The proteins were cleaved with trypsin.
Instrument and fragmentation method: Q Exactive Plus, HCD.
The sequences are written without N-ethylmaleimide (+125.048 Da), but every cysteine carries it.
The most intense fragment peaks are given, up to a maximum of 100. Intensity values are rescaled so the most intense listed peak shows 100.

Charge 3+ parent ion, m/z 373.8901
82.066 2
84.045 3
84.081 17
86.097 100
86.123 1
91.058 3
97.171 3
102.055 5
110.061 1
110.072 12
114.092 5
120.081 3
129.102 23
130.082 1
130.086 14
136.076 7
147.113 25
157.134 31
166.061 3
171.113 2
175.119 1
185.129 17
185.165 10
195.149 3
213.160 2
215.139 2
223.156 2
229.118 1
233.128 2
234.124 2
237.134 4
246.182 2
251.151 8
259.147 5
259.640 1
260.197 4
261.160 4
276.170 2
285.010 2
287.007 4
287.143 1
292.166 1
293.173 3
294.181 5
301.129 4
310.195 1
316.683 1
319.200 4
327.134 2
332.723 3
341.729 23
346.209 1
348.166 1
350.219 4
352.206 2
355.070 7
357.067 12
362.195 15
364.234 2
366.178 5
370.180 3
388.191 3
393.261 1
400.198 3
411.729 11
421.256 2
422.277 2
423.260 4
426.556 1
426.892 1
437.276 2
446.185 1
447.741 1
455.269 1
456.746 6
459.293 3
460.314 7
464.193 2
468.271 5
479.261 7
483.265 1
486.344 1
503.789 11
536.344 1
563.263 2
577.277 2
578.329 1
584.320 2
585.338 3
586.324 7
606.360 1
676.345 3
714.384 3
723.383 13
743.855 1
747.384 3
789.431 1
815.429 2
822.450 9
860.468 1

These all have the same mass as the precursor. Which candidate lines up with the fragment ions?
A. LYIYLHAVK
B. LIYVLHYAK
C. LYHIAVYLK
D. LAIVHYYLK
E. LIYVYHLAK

The peptide is LAIVHYYLK (D). Matches (b and y ions) = 3 for A, 3 for B, 5 for C, 12 for D and 3 for E.

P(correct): 0.99
Fragment matches: 86.097 -> immonium L/I; 157.134 -> a2; 147.113 -> y1; 129.102 -> y1-H2O; 84.081 -> immonium K-NH3; 185.129 -> b2; 362.195 -> y5^2; 130.086 -> y1-NH3; 723.383 -> y5; 110.072 -> immonium H; 411.729 -> y6^2; 503.789 -> y8^2; 822.450 -> y6; 136.076 -> immonium Y; 586.324 -> y4; 468.271 -> y7^2; 237.134 -> int. VH; 423.260 -> y3; 301.129 -> int. HY; 260.197 -> y2; 400.198 -> int. VHY; 563.263 -> int. VHYY; 577.277 -> int. HYYL; 464.193 -> int. HYY; 421.256 -> int. AIVH; 327.134 -> int. YY; 860.468 -> b7
Likely interfering peptide: VLHIDPTEYKFK, 4+, precursor 373.21. Ions: 213.160 -> b2; 294.181 -> y2; 350.219 -> b3; 422.277 -> y3; 578.329 -> b5; 585.338 -> y4; 714.384 -> y5; 815.429 -> y6